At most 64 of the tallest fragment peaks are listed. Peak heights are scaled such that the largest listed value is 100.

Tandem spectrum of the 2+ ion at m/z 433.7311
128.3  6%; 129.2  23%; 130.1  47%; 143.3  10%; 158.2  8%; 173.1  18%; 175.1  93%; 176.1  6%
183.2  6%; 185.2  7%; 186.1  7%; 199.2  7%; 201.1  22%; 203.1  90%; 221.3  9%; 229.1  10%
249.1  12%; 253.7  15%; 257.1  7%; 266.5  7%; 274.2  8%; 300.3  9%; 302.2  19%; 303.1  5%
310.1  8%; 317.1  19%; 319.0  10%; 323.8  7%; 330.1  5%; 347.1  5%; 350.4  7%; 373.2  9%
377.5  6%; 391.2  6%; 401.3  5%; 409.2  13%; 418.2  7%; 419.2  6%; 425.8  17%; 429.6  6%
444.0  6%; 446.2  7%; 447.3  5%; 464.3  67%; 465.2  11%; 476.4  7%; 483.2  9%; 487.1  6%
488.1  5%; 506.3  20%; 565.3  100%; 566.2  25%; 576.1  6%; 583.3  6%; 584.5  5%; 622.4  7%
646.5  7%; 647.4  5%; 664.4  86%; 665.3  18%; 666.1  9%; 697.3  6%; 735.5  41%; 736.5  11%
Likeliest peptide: MAVTFAAR (0.99)
Modifications: none
Elemental formula: C38H63N11O10S
Explained intensity: 58%
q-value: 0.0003
Peaks accounted for:
* 158.2 = y1-NH3+
* 175.1 = y1+ or a2+
* 185.2 = b2-H2O+
* 203.1 = b2+
* 229.1 = y2-NH3+
* 274.2 = a3+ or y5-H2O++
* 302.2 = b3+
* 317.1 = y3+
* 464.3 = y4+
* 465.2 = y4+ M+1
* 565.3 = y5+
* 566.2 = y5+ M+1
* 664.4 = y6+
* 665.3 = y6+ M+1
* 735.5 = y7+
* 736.5 = y7+ M+1

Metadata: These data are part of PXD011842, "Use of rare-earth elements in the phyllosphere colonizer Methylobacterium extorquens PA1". The sample comes from Methylorubrum extorquens PA1. Recorded for this sample: strain: PA1; material: bacterial cells. The sample was digested using trypsin. Mass spectrometer Orbitrap Fusion, fragmentation HCD. Fragment masses are of low resolution, good to about 0.5 m/z.